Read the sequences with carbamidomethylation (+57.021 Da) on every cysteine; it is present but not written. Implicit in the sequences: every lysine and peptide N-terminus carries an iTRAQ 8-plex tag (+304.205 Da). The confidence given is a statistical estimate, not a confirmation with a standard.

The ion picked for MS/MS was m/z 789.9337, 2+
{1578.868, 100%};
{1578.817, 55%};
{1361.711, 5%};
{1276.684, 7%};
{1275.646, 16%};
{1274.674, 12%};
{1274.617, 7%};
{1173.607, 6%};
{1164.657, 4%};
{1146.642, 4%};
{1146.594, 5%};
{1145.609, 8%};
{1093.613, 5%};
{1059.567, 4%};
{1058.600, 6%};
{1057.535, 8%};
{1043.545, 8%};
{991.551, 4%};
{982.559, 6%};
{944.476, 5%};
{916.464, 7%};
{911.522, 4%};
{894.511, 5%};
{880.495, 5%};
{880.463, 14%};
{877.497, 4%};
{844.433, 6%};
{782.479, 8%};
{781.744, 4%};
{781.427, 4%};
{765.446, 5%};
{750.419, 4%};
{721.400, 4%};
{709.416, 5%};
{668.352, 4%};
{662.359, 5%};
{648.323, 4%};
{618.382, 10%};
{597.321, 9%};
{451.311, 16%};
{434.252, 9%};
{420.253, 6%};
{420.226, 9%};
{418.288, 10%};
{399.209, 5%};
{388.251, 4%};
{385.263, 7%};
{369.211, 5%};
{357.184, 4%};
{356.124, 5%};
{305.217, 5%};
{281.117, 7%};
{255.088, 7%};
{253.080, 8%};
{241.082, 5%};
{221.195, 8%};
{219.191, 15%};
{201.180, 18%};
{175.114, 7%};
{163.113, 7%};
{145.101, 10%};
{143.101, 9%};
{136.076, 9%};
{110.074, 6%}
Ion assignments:
| m/z | ion |
|---|---|
| 385.263 | y3 +LPR |
| 782.479 | y6 +FLH |
| 911.522 | y7 +E |
| 982.559 | y8 +A |
| 1145.609 | y9 +Y |
| 434.252 | b1 +E |
| 597.321 | b2 +Y |
| 668.352 | b3 +A |
| 944.476 | b5 +EF |
| 1057.535 | b6 +L |
| 618.382 | y5-NH3 |
| 765.446 | y6-NH3 |
| 781.427 | parent-NH3 2+ |
| 1578.868 | parent |
| 110.074 | imm H |
| 136.076 | imm Y |
| 305.217 | intact tag |
First choice: EYAEFLHLPR
Chance of being right: 0.99
PTMs: only the fixed ones; Precursor mass error: +1.2 ppm; Explained intensity: 35%; Bonds covered: 7 of 9; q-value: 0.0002; Measured neutral mass: 1577.853 Da; Stretches of unproven order: L8-R10

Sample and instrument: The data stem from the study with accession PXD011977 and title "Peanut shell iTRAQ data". In terms of species, the sample is from Arachis hypogaea. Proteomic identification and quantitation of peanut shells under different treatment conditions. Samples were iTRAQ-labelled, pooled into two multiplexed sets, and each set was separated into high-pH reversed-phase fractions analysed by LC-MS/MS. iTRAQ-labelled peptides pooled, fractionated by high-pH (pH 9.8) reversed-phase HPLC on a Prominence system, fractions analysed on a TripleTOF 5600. Experimental condition: run type: fraction series; material: shell; extract: high-pH reversed-phase peptide fraction; itraq channels: mixed treatment conditions. Digestion enzyme: trypsin. Instrument for these spectra: TripleTOF 5600.